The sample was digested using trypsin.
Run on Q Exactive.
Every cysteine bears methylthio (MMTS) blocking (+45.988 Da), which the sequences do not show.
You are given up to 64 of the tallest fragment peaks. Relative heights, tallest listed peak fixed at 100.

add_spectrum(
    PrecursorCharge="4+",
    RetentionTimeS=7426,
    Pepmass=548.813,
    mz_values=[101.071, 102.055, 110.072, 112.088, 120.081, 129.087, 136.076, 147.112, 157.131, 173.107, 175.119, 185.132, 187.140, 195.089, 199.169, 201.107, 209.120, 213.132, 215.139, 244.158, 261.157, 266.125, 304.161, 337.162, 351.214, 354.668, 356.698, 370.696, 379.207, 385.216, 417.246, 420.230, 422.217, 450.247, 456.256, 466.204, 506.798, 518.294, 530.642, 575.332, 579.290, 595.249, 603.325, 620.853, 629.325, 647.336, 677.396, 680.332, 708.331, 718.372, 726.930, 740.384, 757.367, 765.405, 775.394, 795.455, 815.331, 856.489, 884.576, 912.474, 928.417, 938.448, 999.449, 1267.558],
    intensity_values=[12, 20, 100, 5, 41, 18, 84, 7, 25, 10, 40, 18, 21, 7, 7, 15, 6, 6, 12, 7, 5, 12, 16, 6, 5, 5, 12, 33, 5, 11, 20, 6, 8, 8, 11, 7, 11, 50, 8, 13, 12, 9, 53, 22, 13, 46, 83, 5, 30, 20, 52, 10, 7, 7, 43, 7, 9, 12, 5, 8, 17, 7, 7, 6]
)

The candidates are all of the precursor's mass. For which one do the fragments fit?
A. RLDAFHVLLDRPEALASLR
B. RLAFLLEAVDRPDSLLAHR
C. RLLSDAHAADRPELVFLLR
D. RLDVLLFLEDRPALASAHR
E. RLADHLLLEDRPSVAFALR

A.

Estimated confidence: 99%
Fragment annotation:
| m/z | ion |
|---|---|
| 110.07 | imm H |
| 677.40 | y12++ |
| 603.33 | b5 |
| 726.93 | y13++ |
| 120.08 | imm F |
| 175.12 | y1 |
| 370.70 | b6++ |
| 620.85 | y11++ |
| 102.06 | imm E |
| 575.33 | a5 |
| 856.49 | y8 |
| 506.80 | y9++ |
| 385.22 | b3 |
| 456.26 | b4 |
| 740.38 | b6 |
| 530.64 | y14+++ |
| 795.46 | y14++ |
| 420.23 | b7++ |
| 112.09 | imm R-NH3 |
Apparently also in the isolation window: IAGHAEEYGAETLER (3+, m/z 549.26): y2 304.16, b4 379.21, y3 417.25, b5 450.25, y4 518.29, b6 579.29, y5 647.34, b7 708.33, y6 718.37, y7 775.39, b9 928.42, b10 999.45